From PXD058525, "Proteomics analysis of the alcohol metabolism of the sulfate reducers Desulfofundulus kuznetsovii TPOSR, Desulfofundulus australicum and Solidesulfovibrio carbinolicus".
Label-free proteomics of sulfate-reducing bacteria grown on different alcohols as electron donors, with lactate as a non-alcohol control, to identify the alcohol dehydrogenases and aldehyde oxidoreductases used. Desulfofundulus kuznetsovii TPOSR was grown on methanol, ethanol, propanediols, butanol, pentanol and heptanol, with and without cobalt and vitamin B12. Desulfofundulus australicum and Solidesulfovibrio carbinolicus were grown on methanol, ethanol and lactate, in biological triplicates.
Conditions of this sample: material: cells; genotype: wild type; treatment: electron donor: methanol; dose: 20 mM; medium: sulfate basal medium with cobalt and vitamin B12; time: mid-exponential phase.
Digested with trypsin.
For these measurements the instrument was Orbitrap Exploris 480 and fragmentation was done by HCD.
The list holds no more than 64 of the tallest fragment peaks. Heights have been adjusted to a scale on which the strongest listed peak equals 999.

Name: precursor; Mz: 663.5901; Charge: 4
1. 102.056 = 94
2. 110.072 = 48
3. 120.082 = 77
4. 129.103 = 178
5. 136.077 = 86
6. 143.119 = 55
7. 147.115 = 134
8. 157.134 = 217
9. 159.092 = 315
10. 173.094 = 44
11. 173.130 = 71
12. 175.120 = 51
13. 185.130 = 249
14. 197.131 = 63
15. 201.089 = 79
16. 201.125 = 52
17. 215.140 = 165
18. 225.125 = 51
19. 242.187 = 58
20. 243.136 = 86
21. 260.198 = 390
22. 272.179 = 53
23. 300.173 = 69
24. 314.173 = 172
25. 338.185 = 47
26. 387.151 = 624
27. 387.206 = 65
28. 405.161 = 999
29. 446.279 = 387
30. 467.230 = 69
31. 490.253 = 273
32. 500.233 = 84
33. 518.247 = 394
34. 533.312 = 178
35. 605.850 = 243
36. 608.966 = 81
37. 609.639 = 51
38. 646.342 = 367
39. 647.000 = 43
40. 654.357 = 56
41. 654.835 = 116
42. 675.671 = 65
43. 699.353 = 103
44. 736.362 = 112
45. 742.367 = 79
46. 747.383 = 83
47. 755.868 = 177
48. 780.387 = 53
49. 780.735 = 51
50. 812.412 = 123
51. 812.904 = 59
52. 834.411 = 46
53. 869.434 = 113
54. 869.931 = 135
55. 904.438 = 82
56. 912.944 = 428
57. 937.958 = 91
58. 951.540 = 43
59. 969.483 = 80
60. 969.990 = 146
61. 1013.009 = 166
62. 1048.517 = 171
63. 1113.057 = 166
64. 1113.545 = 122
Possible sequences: {"LAEIEASISNLSDEKARIEDEYR": 0.99}
Bonds covered: 14 of 22
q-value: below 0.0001
Protein match: ATP synthase subunit b (atpF, A0A4P6HP38)
Order not fixed by the main ion series: L1-A2, S12-D13, E14-D20
Peak annotations:
1. 102.056 = 94 <imm. E>
2. 110.072 = 48 <?>
3. 120.082 = 77 <?>
4. 129.103 = 178 <?>
5. 136.077 = 86 <imm. Y>
6. 143.119 = 55 <?>
7. 147.115 = 134 <?>
8. 157.134 = 217 <a2>
9. 159.092 = 315 <?>
10. 173.094 = 44 <?>
11. 173.130 = 71 <?>
12. 175.120 = 51 <y1>
13. 185.130 = 249 <b2>
14. 197.131 = 63 <?>
15. 201.089 = 79 <?>
16. 201.125 = 52 <?>
17. 215.140 = 165 <?>
18. 225.125 = 51 <?>
19. 242.187 = 58 <?>
20. 243.136 = 86 <?>
21. 260.198 = 390 <?>
22. 272.179 = 53 <?>
23. 300.173 = 69 <?>
24. 314.173 = 172 <b3>
25. 338.185 = 47 <y2>
26. 387.151 = 624 <?>
27. 387.206 = 65 <?>
28. 405.161 = 999 <?>
29. 446.279 = 387 <?>
30. 467.230 = 69 <y3>
31. 490.253 = 273 <?>
32. 500.233 = 84 <?>
33. 518.247 = 394 <?>
34. 533.312 = 178 <?>
35. 605.850 = 243 <?>
36. 608.966 = 81 <y15(3+)>
37. 609.639 = 51 <?>
38. 646.342 = 367 <?>
39. 647.000 = 43 <?>
40. 654.357 = 56 <?>
41. 654.835 = 116 <y10(2+)>
42. 675.671 = 65 <y17(3+)>
43. 699.353 = 103 <y18(3+)>
44. 736.362 = 112 <?>
45. 742.367 = 79 <y19(3+)>
46. 747.383 = 83 <?>
47. 755.868 = 177 <y12(2+)>
48. 780.387 = 53 <?>
49. 780.735 = 51 <?>
50. 812.412 = 123 <y13(2+)>
51. 812.904 = 59 <?>
52. 834.411 = 46 <?>
53. 869.434 = 113 <y14(2+)>
54. 869.931 = 135 <y14(2+) 13C>
55. 904.438 = 82 <y15-NH3(2+)>
56. 912.944 = 428 <y15(2+)>
57. 937.958 = 91 <?>
58. 951.540 = 43 <?>
59. 969.483 = 80 <y16(2+)>
60. 969.990 = 146 <y16(2+) 13C>
61. 1013.009 = 166 <y17(2+)>
62. 1048.517 = 171 <y18(2+)>
63. 1113.057 = 166 <y19(2+)>
64. 1113.545 = 122 <?>